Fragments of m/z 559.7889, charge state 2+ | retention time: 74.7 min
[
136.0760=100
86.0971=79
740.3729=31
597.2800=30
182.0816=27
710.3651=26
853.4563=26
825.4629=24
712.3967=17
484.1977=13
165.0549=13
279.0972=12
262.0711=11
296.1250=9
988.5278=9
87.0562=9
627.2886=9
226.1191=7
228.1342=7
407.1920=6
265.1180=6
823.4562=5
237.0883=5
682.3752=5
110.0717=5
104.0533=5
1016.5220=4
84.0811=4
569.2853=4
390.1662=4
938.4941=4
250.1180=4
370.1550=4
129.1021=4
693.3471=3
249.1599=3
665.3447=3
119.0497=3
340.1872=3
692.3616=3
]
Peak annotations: 182.0816 y1 +Y, 296.1250 y2 +N, 370.1550 b3 +MTH, 484.1977 b4 +N, 597.2800 b5 +L, 710.3651 b6 +L, 823.4562 b7 +L, 279.0972 y2-NH3, 692.3616 b6-H2O, 693.3471 b6-NH3, 569.2853 a5, 682.3752 a6, 228.1342 int NL, 86.0971 imm L/I, 87.0562 imm N, 104.0533 imm M, 110.0717 imm H, 136.0760 imm Y
ID: MTHNLLLNY
Probability: 99%
Monoisotopic mass: 1117.5590 Da
Share of listed intensity explained: 63%
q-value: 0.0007
Residues whose order the peaks leave open: M1-H3

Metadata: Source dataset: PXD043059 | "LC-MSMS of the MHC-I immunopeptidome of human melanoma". The origin of the sample is Homo sapiens. Sample conditions: extract: MHC class I immunoprecipitated peptides. Digestion protocol: none (no protease). Acquisition instrument: orbitrap.